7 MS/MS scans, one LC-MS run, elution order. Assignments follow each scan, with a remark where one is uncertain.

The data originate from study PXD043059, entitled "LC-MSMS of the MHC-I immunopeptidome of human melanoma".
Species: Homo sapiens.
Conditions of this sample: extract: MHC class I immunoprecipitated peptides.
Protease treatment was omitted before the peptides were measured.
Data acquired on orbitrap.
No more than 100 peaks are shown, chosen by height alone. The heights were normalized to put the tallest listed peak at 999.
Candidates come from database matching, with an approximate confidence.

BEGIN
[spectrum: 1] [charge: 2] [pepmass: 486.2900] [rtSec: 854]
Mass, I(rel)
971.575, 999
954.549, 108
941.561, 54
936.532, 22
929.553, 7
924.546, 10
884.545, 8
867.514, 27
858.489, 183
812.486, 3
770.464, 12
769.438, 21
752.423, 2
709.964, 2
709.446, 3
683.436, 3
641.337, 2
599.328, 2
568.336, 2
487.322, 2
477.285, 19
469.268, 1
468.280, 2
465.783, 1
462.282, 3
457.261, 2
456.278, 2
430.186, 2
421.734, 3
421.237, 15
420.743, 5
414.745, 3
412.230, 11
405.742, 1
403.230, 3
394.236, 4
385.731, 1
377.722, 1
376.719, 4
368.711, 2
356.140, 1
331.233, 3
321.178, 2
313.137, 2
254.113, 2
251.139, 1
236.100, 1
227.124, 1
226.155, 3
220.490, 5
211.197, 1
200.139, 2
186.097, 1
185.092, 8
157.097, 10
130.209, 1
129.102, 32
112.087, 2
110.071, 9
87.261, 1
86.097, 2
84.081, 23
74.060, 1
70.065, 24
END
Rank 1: unassigned
Observed mass: 970.565 Da

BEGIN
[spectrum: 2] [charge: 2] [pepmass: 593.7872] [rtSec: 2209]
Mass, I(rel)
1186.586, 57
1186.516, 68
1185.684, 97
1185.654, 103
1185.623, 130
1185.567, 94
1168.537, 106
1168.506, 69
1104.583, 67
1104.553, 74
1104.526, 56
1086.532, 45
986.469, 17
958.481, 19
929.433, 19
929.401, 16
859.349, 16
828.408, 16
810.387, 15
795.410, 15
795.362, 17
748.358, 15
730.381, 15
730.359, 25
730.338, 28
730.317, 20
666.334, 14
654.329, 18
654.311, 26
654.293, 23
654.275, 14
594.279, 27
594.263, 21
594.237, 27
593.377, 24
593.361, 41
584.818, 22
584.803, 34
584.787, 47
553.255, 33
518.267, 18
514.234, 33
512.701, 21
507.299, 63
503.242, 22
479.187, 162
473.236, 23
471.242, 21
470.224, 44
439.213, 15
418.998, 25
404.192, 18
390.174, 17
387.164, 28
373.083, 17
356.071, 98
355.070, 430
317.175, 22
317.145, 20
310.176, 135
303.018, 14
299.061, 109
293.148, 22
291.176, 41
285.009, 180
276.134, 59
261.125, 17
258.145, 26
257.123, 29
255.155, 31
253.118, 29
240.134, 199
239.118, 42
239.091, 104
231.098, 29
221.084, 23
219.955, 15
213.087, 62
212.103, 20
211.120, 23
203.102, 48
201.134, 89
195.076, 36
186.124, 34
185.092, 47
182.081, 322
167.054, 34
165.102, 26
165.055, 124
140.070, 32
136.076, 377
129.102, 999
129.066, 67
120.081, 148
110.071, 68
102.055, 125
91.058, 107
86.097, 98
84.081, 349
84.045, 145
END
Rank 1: no peptide assigned
Observed mass: 1185.560 Da

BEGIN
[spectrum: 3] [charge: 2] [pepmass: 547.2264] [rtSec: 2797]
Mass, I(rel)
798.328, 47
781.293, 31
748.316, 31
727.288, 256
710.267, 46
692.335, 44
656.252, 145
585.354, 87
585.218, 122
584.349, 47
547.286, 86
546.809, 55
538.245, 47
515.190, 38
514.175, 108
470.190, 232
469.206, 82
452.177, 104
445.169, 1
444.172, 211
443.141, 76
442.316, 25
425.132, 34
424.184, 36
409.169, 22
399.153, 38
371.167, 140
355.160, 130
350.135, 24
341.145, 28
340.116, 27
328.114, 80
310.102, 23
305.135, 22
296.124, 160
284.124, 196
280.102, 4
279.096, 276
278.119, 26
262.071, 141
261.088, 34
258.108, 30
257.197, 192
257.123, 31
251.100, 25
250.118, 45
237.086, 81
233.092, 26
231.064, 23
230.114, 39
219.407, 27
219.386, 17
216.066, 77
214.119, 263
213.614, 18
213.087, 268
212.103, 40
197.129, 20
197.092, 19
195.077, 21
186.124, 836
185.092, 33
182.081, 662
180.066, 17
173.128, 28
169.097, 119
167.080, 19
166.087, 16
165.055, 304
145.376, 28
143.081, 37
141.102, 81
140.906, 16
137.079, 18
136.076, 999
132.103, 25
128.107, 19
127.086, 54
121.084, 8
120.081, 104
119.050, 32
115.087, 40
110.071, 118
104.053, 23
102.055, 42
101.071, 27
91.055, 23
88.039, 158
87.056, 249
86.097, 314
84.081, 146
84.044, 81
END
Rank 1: NVDDPDAANY (fairly high)
Elemental formula: C45H64N12O20
Observed mass: 1092.438 Da
Matched peaks:
y(1)	182.081
y(2)	296.124
b(2)	214.119
b(4)	444.172
b(6)	656.252
b(7)	727.288
b(8)	798.328
y(2)-NH3	279.096
y(3)-NH3	350.135
b(2)-NH3	197.092
b(7)-NH3	710.267
b(8)-NH3	781.293
a(1)	87.056
a(2)	186.124
internal AA-CO	115.087
internal AA	143.081
internal DP-CO	185.092
internal DP	213.087
internal AAN	257.123
internal DAA	258.108
internal PDA	284.124
internal DDP	328.114
internal PDAA	355.160
internal DPDA	399.153
internal DDPD	443.141
internal PDAAN	469.206
immonium D	88.039
immonium Y	136.076
immonium Y iso1	137.079
y(2)-NH3 iso1	280.102

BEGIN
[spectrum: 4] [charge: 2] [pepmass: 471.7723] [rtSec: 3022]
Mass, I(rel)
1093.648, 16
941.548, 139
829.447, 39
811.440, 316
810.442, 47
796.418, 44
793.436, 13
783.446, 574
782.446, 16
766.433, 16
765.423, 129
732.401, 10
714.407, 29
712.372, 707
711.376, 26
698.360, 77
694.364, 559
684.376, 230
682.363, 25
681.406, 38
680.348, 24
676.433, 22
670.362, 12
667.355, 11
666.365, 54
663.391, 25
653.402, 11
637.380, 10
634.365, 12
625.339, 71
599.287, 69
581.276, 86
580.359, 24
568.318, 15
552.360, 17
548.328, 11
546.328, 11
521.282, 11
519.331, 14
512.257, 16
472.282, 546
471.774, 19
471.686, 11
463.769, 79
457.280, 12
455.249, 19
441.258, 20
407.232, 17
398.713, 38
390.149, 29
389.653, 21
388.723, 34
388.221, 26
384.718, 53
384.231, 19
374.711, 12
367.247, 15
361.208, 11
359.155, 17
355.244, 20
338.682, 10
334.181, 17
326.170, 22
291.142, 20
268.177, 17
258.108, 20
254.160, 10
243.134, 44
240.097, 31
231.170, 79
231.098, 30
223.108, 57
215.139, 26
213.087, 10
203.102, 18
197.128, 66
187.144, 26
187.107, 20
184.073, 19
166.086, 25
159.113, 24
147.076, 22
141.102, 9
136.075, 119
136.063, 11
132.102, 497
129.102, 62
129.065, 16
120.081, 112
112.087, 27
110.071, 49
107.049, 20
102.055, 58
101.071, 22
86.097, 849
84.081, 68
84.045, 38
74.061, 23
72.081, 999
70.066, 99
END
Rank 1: LPRGGSGSVL (fairly high)
Elemental formula: C40H71N13O13
Observed mass: 941.530 Da
Matched peaks:
y(1)	132.102
y(2)	231.170
y(8)	732.401
y(9)	829.447
b(3)	367.247
b(6)	568.318
b(7)	625.339
b(8)	712.372
b(9)	811.440
b(8)-H2O	694.364
b(9)-H2O	793.436
a(8)	684.376
a(9)	783.446
p²⁺	471.774
internal SV-CO	159.113
internal SV	187.107
internal PR	254.160
internal PRGGSG	512.257
immonium P	70.066
immonium V	72.081
immonium L/I	86.097
immonium R-NH3	112.087

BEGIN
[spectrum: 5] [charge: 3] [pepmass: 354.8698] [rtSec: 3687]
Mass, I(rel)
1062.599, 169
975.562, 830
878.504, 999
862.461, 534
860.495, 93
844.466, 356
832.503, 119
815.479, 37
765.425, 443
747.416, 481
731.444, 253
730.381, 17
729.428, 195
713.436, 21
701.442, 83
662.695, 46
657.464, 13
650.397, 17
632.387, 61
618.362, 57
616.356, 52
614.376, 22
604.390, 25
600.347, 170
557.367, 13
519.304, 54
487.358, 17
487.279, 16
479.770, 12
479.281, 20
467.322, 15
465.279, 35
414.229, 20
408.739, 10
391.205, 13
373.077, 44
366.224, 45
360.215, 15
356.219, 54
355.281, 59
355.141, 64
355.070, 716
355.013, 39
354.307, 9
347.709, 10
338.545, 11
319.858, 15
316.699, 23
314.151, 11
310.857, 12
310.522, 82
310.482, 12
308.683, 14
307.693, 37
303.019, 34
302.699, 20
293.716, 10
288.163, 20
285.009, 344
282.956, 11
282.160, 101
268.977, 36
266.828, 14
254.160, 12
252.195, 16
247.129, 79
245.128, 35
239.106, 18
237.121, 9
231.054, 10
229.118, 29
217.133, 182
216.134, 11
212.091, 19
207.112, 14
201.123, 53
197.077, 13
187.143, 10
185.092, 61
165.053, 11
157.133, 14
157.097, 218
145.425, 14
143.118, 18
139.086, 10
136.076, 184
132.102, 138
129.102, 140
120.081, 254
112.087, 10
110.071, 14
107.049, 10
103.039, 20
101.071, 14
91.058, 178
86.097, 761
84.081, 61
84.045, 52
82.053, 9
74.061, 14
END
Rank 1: SPFSRKLDL (fairly high)
Elemental formula: C48H79N13O14
Observed mass: 1061.588 Da
Matched peaks:
y(1)	132.102
y(2)	247.129
y(3)	360.215
y(6)	731.444
y(6)²⁺	366.224
y(7)	878.504
y(8)	975.562
b(2)	185.092
b(7)²⁺	408.739
y(2)-H2O	229.118
y(6)-H2O	713.436
y(7)-H2O	860.495
y(8)-H2O²⁺	479.281
y(8)-NH3²⁺	479.770
b(3)-H2O	314.151
a(2)	157.097
p	1062.599
internal PF-CO	217.133
internal PF	245.128
internal FSR	391.205
internal FSRK	519.304
internal PFSRK	616.356
immonium K-NH3	84.081
immonium L/I	86.097
immonium R-NH3	112.087
immonium F	120.081

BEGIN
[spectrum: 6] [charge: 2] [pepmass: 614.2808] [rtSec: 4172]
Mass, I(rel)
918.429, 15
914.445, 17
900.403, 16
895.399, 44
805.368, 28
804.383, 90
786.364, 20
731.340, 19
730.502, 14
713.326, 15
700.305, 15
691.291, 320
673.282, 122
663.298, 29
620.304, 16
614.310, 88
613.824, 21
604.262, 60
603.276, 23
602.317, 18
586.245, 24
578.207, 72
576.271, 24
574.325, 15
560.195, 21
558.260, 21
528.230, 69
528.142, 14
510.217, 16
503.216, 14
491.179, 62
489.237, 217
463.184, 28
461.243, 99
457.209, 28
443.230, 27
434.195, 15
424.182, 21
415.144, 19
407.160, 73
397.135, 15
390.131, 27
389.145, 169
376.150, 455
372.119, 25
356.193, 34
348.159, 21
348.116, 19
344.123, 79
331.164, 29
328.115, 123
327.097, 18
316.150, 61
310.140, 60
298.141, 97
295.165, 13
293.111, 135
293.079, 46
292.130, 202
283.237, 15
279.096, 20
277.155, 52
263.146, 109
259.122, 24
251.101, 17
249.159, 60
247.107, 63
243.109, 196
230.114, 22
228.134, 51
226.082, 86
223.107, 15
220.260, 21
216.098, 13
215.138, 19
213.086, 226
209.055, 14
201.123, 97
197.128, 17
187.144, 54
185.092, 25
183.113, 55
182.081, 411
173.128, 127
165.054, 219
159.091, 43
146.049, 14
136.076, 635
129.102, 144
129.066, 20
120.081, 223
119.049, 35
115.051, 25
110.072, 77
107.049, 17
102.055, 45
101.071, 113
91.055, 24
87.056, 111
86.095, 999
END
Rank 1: LSDPDYINQY (high)
Elemental formula: C55H78N12O20
Observed mass: 1226.547 Da
Matched peaks:
y(1)	182.081
y(2)	310.140
y(3)	424.182
b(2)	201.123
b(3)	316.150
b(5)	528.230
b(6)	691.291
b(7)	804.383
b(8)	918.429
y(2)-H2O	292.130
y(2)-NH3	293.111
y(3)-NH3	407.160
b(2)-H2O	183.113
b(3)-H2O	298.141
b(5)-H2O	510.217
b(6)-H2O	673.282
b(7)-H2O	786.364
b(8)-H2O	900.403
a(2)	173.128
a(6)	663.298
internal DP-CO	185.092
internal DP	213.086
internal IN	228.134
internal NQ	243.109
internal YI-CO	249.159
internal DY-CO	251.101
internal YI	277.155
internal DY	279.096
internal DPD	328.115
internal INQ	356.193
internal PDY	376.150
internal SDPD	415.144
internal PDYI	489.237
internal DPDY	491.179
internal PDYIN	603.276
internal PDYINQ	731.340
immonium L/I	86.095
immonium N	87.056
immonium Q	101.071
immonium Y	136.076

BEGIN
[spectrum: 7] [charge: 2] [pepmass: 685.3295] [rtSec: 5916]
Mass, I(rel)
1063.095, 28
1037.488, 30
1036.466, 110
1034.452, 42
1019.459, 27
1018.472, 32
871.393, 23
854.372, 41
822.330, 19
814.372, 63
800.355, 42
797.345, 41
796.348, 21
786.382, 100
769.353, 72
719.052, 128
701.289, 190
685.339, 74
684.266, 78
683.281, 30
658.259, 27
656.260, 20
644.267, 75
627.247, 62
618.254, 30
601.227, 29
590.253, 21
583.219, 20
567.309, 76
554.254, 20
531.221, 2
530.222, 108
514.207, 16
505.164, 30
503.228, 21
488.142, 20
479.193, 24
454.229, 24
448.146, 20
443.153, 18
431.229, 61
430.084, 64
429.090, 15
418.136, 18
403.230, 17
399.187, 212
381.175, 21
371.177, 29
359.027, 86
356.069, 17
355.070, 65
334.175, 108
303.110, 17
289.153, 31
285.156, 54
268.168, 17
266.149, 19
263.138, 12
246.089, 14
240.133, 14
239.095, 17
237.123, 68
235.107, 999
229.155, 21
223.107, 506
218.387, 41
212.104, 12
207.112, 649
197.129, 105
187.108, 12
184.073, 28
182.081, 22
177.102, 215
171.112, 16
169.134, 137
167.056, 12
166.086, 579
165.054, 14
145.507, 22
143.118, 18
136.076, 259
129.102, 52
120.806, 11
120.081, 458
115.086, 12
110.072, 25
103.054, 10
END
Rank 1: unidentified
Observed mass: 1368.644 Da